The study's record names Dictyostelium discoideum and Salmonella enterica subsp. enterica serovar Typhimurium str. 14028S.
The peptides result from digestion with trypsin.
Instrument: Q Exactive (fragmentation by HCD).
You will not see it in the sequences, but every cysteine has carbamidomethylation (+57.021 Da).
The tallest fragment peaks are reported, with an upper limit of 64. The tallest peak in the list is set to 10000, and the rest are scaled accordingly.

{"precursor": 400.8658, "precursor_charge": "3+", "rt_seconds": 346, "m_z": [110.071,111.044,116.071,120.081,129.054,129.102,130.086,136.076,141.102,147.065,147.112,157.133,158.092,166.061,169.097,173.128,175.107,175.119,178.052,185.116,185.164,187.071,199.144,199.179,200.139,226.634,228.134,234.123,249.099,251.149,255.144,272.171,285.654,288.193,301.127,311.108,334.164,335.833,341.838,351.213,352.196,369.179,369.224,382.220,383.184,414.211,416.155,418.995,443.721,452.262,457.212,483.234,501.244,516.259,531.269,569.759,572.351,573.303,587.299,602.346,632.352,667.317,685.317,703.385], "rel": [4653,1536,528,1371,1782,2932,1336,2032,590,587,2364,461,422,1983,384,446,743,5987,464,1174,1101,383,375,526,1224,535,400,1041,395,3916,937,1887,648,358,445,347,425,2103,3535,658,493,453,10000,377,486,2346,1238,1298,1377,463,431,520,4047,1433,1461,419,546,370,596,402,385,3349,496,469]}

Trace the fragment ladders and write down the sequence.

Precursor: m/z 400.8658; charge: 3+; neutral mass: 1199.576 Da.

The y series is read from the C-terminus and starts from water plus a proton (19.018):
y1 175.119: +156.101 = R
y2 272.171: +97.052 = P
y3 369.224: +97.053 = P
y4 516.259: +147.035 = M(+15.99)
MH+ exceeds the last y ion by 684.32, corresponding to a stretch that the mass alone does not identify

b series, read from the N-terminus, starting from a proton (1.007):
b2 251.149: +250.142 = a gap that may be H + L/I (this step gives no order)
b3 414.211: +163.062 = Y
b4 501.244: +87.033 = S

From b 501.244, y 516.259 and the neutral mass: 184.09 = a gap that may be P + S (this step gives no order)

Sequence with mass gaps: [gap 250.142]YS[gap 184.09]M[Oxidation]PPR.

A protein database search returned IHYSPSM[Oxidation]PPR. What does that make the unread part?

IH accounts for the 250.142 gap (calc. 250.143).
PS accounts for the 184.09 gap (calc. 184.085).
Calculated mass 1199.576 Da; observed 1199.576 Da.

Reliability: confident, 99%
Interpreted peaks: {"y3": 369.22, "y1": 175.12, "H immonium": 110.07, "b4": 501.24, "b2": 251.15, "b6-H2O": 667.32, "b3": 414.21, "Y immonium": 136.08, "y2": 272.17, "y4": 516.26, "y3 2+": 185.12, "y2-NH3": 255.14, "y3-H2O": 351.21, "b4-H2O": 483.23, "y3-NH3": 352.20, "y4-CH4SO": 452.26, "int HY": 301.13, "b6-H2O 2+": 334.16, "y1-NH3": 158.09}